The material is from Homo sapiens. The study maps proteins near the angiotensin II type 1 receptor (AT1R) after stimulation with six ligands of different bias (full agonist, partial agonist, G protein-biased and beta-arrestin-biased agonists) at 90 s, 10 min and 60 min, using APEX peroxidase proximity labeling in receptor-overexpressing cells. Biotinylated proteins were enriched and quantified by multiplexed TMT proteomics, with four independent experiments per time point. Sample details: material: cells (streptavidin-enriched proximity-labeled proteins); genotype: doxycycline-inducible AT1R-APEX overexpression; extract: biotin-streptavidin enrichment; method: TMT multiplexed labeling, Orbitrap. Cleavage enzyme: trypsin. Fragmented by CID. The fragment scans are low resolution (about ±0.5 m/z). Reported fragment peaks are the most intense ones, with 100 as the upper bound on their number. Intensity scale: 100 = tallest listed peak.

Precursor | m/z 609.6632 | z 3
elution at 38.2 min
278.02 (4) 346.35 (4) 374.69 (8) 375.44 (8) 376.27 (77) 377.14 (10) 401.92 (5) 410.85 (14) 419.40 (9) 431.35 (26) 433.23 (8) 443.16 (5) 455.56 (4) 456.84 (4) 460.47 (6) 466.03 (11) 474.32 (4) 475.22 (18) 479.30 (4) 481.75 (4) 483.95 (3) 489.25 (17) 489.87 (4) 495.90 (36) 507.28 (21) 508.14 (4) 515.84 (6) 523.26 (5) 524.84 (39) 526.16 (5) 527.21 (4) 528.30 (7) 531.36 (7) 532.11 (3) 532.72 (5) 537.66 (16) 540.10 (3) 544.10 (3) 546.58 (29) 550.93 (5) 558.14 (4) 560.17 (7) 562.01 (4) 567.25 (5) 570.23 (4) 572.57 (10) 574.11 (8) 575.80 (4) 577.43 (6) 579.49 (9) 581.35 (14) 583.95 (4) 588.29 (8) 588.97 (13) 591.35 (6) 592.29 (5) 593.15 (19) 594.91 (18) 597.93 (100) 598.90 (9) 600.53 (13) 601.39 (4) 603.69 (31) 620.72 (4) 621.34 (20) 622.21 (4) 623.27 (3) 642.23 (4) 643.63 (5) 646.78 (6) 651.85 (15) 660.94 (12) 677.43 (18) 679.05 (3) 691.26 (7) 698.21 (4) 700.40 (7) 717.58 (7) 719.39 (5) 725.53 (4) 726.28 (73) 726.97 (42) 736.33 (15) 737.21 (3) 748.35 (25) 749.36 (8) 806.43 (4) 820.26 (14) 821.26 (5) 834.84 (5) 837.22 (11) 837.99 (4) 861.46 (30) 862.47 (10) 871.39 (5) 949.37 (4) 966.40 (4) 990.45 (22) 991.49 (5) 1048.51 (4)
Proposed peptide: (tmt)-ALNYGLETDNMK(tmt)
Confidence in the match: confident, 99%
PTMs: a TMT 6/10/11-plex tag on the N-terminus and a TMT 6/10/11-plex tag on K12 | Formula: C74[13C]8H133N17[15N]2O25S | Monoisotopic mass: 1825.9650 Da | Precursor mass error: +1.5 ppm | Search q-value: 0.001 | Measured neutral mass: 1825.968 Da | Termini: one end was not made by the enzyme | Order not shown by the fragments: A1-N3, Y4-G5
Assigned peaks:
* 376.27 = y1
* 507.28 = y2
* 621.34 = y3
* 736.33 = y4
* 419.40 = y5^2
* 966.40 = y6
* 528.30 = b3
* 748.35 = b5
* 861.46 = b6
* 431.35 = b6^2
* 990.45 = b7
* 495.90 = b7^2
* 546.58 = b8^2
* 660.94 = b10^2
* 726.28 = b11^2
* 489.25 = y2-18
* 594.91 = b9-18^2
* 651.85 = b10-18^2
* 377.14 = y1+i
* 508.14 = y2+i
* 622.21 = y3+i
* 737.21 = y4+i
* 749.36 = b5+i
* 862.47 = b6+i
* 991.49 = b7+i